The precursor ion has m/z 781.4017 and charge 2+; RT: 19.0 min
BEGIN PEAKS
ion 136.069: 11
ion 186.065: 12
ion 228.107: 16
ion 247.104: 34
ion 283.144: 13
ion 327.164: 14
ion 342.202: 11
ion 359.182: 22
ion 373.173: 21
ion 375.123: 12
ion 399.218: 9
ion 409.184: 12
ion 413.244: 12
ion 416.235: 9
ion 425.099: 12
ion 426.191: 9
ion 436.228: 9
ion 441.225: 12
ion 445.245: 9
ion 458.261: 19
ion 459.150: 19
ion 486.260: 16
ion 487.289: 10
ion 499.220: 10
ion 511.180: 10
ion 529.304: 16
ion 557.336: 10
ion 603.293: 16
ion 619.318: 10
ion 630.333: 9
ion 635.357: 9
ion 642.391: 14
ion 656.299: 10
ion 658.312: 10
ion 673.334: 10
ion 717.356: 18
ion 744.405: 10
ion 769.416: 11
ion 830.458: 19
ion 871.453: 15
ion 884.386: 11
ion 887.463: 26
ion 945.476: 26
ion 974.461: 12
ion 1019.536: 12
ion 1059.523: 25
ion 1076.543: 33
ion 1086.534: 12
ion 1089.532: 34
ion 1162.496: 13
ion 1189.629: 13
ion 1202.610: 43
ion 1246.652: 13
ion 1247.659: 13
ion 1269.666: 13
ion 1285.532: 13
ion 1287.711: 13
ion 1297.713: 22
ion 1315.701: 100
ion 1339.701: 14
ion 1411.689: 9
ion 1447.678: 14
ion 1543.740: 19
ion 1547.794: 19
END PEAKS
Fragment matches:
247.104 → y2
342.202 → DLI internal
373.173 → b4
413.244 → ADLI internal
436.228 → y8-NH3 2+
458.261 → a5
486.260 → b5
769.416 → y7-H2O
871.453 → y8-NH3
1019.536 → y9
1059.523 → y10-NH3
1076.543 → y10
1089.532 → b11
1189.629 → y11
1202.610 → b12
1246.652 → y12
1247.659 → y12 M+1
1287.711 → a13
1315.701 → b13
Assignment: VDTGIGMTKADLINN
ID confidence: confident, 99%
Mods: none | Chemical formula: C65H112N18O24S | Theoretical neutral mass: 1560.7818 Da | Intensity explained: 42% | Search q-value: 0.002

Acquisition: Organism: Homo sapiens. Experimental condition: run type: fraction series; strain: IHW09023; material: HLA-homozygous B lymphoblastoid cells; medium: RPMI with 15% fetal bovine serum and sodium pyruvate; extract: HLA-DQ-bound peptides (SPVL3 antibody affinity eluate); fraction: RP-HPLC fraction 20. Undigested sample; no protease applied. Tandem mass spectra were obtained on TripleTOF 5600.